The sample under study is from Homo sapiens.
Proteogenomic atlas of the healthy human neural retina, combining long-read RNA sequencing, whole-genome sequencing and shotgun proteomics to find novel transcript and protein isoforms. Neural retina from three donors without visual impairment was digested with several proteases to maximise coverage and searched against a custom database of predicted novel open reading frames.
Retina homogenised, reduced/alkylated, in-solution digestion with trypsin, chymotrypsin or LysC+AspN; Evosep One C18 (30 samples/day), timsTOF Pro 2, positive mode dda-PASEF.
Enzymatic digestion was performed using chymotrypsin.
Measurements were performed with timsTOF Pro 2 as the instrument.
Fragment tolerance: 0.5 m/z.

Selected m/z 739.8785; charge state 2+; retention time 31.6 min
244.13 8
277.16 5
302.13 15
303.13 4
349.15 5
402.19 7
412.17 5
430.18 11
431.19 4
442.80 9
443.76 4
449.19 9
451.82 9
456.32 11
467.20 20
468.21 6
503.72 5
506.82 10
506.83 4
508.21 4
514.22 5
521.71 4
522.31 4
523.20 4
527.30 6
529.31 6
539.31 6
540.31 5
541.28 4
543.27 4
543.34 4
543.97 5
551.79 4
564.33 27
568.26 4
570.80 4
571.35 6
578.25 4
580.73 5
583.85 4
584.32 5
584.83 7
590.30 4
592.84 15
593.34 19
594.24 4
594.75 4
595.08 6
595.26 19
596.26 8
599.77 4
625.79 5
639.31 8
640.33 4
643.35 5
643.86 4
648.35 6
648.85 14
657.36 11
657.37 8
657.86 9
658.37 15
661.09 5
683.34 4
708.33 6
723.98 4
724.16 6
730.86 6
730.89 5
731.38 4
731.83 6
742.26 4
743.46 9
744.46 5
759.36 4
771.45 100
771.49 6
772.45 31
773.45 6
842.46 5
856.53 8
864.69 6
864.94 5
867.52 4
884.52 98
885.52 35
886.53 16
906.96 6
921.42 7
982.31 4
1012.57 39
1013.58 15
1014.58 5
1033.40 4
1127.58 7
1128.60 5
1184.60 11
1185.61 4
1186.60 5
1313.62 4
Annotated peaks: 467.20 = y4; 595.26 = y5; 708.33 = y6; 456.32 = b4; 571.35 = b5; 658.37 = b6; 771.45 = b7; 884.52 = b8; 442.80 = b8(2+); 1012.57 = b9; 506.82 = b9(2+); 1127.58 = b10; 564.33 = b10(2+); 1184.60 = b11; 592.84 = b11(2+); 1313.62 = b12; 657.36 = b12(2+); 277.16 = y2-H2O; 449.19 = y4-H2O; 578.25 = y5-NH3; 867.52 = b8-NH3; 543.27 = a5; 743.46 = a7; 856.53 = a8; 468.21 = y4 isotope; 596.26 = y5 isotope; 885.52 = b8 isotope; 1013.58 = b9 isotope; 1128.60 = b10 isotope; 1185.61 = b11 isotope
Putative IDs:
  SVIRDSLLQDGEF [99%]
Modifications: none; Chemical formula: C64H103N17O23; Bonds covered: 9 of 12; Observed mass: 1477.742 Da; Specificity: one end was not made by the enzyme; Residues the ladder does not order: S1-R4